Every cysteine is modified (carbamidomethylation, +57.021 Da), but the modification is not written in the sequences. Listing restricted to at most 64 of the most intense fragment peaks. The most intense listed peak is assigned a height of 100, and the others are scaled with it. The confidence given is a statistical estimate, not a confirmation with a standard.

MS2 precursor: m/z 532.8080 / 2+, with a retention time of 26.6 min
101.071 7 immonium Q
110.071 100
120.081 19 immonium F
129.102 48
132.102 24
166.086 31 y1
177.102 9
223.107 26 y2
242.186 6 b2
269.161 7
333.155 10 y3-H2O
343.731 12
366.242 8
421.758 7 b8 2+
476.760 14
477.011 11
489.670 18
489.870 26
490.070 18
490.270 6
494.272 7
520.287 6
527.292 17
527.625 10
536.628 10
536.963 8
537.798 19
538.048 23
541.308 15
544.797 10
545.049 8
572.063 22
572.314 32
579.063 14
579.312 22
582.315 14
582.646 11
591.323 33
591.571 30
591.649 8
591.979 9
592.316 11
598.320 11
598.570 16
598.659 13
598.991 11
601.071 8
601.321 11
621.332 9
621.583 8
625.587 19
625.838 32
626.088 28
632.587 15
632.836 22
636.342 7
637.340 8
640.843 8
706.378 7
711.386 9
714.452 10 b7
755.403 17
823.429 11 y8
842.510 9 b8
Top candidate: LKKSASVQGF
Confidence: 90%
Mods: none | Elemental formula: C48H81N13O14 | Calculated monoisotopic mass: 1063.6026 Da | Matched intensity: 13% | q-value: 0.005 | Source protein: Prostaglandin reductase 3 (PTGR3, Q8N4Q0) | Position in protein: 294-303 | Precursor neutral mass: 1063.601 Da | Order not shown by the fragments: L1-K2, K3-V7

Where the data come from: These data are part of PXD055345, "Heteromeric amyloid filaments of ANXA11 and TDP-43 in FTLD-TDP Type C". Organism of origin: Homo sapiens. Sample details: material: prefrontal cortex, sarkosyl-insoluble filament extract; clinical group: FTLD-TDP type C; extract: sarkosyl-insoluble, chymotrypsin digest; fraction: 3. The protease here was chymotrypsin. Acquisition details: instrument Q Exactive Plus, fragmentation HCD.